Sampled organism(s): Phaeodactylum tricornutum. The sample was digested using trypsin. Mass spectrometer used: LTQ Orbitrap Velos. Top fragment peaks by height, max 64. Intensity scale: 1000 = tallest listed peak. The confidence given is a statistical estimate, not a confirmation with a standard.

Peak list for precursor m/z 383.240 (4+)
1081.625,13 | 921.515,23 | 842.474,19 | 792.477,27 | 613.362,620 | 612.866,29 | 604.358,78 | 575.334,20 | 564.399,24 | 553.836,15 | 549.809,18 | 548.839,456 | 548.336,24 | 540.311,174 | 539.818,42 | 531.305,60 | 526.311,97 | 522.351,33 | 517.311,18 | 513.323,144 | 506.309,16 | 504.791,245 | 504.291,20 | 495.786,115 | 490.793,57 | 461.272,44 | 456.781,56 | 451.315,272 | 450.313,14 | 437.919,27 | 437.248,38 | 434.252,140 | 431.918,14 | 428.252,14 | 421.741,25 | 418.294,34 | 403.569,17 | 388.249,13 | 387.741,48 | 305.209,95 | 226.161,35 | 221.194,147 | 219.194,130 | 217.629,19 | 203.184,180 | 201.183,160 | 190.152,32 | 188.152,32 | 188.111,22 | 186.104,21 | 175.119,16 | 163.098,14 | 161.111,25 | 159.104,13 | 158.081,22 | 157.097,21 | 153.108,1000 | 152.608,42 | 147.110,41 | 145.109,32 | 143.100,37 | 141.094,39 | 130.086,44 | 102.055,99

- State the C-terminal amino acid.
  Lysine [K].

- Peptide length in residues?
  The peptide has 8 residues.

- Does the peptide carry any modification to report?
  Yes, this peptide has an iTRAQ 8-plex tag on the N-terminus and an iTRAQ 8-plex tag on K8.

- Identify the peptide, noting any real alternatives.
  #1 [iTRAQ8plex]-EAIRFSAK[iTRAQ8plex] | 0.90

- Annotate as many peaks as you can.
  451.315 (y1), 226.161 (y1 2+), 522.351 (y2), 456.781 (y5 2+), 513.323 (y6 2+), 548.839 (y7 2+), 434.252 (b1), 387.741 (b4 2+), 461.272 (b5 2+), 504.791 (b6 2+), 540.311 (b7 2+), 495.786 (b6-H2O 2+), 531.305 (b7-H2O 2+), 504.291 (int. IRFS), 102.055 (imm E), 305.209 (intact tag)

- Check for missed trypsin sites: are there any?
  The chain stayed uncut after R4, which makes 1.